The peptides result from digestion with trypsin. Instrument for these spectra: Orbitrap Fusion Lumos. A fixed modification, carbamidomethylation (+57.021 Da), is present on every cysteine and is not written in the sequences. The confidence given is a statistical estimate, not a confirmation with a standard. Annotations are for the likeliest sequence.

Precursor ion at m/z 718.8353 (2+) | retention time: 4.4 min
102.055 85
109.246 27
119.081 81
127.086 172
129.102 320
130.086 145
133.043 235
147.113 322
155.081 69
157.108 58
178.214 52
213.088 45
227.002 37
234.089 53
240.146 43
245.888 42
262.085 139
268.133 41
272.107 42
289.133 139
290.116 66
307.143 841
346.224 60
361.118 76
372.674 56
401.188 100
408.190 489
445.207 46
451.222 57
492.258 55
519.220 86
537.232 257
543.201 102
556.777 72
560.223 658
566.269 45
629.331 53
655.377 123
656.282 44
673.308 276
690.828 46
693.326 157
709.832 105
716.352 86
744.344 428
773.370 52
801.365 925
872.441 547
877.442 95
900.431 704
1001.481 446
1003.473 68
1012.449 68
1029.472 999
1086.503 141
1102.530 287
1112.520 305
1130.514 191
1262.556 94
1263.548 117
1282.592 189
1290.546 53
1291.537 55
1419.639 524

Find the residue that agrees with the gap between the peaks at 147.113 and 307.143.
gap=160.030; residue=cysteine (C) with carbamidomethylation; residue mass=160.031

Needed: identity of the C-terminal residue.
Lysine, K.

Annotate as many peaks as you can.
147.113 y_1
307.143 y_2
408.190 y_3
537.232 y_4
693.326 y_6
877.442 y_8
560.223 b_4
673.308 b_5
744.344 b_6
372.674 b_6(2+)
801.365 b_7
401.188 b_7(2+)
900.431 b_8
1029.472 b_9
1130.514 b_10
1290.546 b_11
129.102 y_1-H2O
130.086 y_1-NH3
289.133 y_2-H2O
290.116 y_2-NH3
519.220 y_4-H2O
1262.556 y_11-H2O
1263.548 y_11-NH3
543.201 b_4-NH3
656.282 b_5-NH3
1012.449 b_9-NH3
1112.520 b_10-H2O
716.352 a_6
773.370 a_7
872.441 a_8
1001.481 a_9
1102.530 a_10
709.832 p-H2O(2+)
234.089 int. TC-CO
262.085 int. TC
102.055 imm E
133.043 imm C(cam)

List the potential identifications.
RQCDLAGVETCK (high)